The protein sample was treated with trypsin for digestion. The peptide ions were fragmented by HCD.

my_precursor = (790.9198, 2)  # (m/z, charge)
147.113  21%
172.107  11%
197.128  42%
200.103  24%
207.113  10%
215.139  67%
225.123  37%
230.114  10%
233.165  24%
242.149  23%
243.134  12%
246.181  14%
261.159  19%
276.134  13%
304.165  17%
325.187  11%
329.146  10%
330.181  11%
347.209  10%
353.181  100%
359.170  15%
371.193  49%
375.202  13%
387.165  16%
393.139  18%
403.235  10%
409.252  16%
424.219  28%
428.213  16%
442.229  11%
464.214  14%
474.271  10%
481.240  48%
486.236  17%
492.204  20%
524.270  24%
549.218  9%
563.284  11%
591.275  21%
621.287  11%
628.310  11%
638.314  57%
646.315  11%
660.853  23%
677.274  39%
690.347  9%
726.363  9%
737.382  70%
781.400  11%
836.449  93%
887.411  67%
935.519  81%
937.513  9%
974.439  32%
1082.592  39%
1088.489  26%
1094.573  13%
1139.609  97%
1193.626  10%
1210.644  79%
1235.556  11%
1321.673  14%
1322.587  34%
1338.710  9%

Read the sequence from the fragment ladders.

For the precursor at m/z 790.9198 in charge state 2+, the neutral mass is 1579.825 Da.

In the y series, reading runs from the C-terminus and begins at water plus a proton (19.018):
y1 147.113: +128.095 = K
y2 246.181: +99.068 = V
y4 524.270: +278.089 = a gap consistent with D + Y, or F + M, or M + M(+15.99)
y5 638.314: +114.044 = N
y6 737.382: +99.068 = V
y7 836.449: +99.067 = V
y8 935.519: +99.070 = V
y9 1082.592: +147.073 = F
y10 1139.609: +57.017 = G
y11 1210.644: +71.035 = A
y12 1338.710: +128.066 = Q
Mass difference, last y ion to MH+: 242.12 = a gap consistent with E + L/I, or K + N

b series, read from the N-terminus, beginning at a proton (1.007):
b2 243.134: +242.127 = a gap consistent with E + L/I, or K + N
b3 371.193: +128.059 = Q
b4 442.229: +71.036 = A
b6 646.315: +204.086 = a gap consistent with F + G

Together the steps give (242.127 Da)QAGFVVVN(278.089 Da)VK, with each open stretch written as its mass.

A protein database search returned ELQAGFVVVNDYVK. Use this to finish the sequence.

The gap of 242.127 is EL, calculated 242.127.
The gap of 278.089 is DY, calculated 278.090.
Whole peptide: calculated 1579.825 Da, measured 1579.825.

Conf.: near certain, 99%
Labelled peaks: 147.113 y1, 246.181 y2, 524.270 y4, 638.314 y5, 737.382 y6, 836.449 y7, 935.519 y8, 1082.592 y9, 1139.609 y10, 1210.644 y11, 1338.710 y12, 243.134 b2, 371.193 b3, 442.229 b4, 646.315 b6, 621.287 y5-NH3, 1193.626 y11-NH3, 1321.673 y12-NH3, 660.853 y12-H2O^2, 225.123 b2-H2O, 353.181 b3-H2O, 424.219 b4-H2O, 481.240 b5-H2O, 628.310 b6-H2O, 215.139 a2, 172.107 int QA-CO, 200.103 int QA, 242.149 int LQ, 276.134 int AGF, 304.165 int GFV, 329.146 int VND, 375.202 int AGFV, 393.139 int NDY, 403.235 int GFVV, 428.213 int VVND